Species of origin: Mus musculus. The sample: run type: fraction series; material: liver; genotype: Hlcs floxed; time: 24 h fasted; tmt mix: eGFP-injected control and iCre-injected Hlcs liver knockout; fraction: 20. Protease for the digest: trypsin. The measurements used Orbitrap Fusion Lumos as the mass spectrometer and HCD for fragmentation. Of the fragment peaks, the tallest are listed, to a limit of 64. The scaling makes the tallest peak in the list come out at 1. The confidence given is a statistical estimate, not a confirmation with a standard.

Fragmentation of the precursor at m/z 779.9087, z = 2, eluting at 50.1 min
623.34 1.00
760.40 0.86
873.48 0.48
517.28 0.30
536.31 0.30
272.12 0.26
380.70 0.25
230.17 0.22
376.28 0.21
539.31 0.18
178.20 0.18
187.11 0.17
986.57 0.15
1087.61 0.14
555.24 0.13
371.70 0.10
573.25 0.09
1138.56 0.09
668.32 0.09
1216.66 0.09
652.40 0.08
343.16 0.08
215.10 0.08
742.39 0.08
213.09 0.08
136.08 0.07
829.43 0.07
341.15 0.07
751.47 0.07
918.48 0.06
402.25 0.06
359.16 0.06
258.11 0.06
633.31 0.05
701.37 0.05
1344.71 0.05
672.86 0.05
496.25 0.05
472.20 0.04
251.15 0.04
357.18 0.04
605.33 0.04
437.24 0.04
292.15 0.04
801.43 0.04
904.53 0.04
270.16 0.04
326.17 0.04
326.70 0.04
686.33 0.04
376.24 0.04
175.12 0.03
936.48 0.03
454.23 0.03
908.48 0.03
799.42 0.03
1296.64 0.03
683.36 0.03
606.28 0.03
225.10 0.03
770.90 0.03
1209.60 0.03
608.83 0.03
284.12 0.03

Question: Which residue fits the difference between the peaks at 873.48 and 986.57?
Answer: Difference 113.09, in line with leucine or isoleucine (L/I) (residue mass 113.08).

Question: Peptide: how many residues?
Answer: 12 residues in total.

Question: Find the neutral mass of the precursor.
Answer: Computed: 1557.803 Da. Method: (m/z − 1.00728) × 2.

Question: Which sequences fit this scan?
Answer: DVGAETLLHSC[Carbamidomethyl]K[TMT6plex] (prob. 99%)

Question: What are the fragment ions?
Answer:
  187.11 a2
  215.10 b2
  225.10 int. HS
  230.17 whole tag
  251.15 int. LH
  258.11 int. GAE
  272.12 b3
  343.16 b4
  357.18 int. VGAE
  359.16 int. GAET
  376.28 y1
  472.20 b5
  536.31 y2
  555.24 b6-H2O
  573.25 b6
  605.33 y3-H2O
  608.83 y8++
  623.34 y3
  668.32 b7-H2O
  672.86 y10++
  686.33 b7
  742.39 y4-H2O
  760.40 y4
  770.90 prec-H2O++
  799.42 b8
  873.48 y5
  908.48 a9
  936.48 b9
  986.57 y6
  1087.61 y7
  1216.66 y8
  1344.71 y10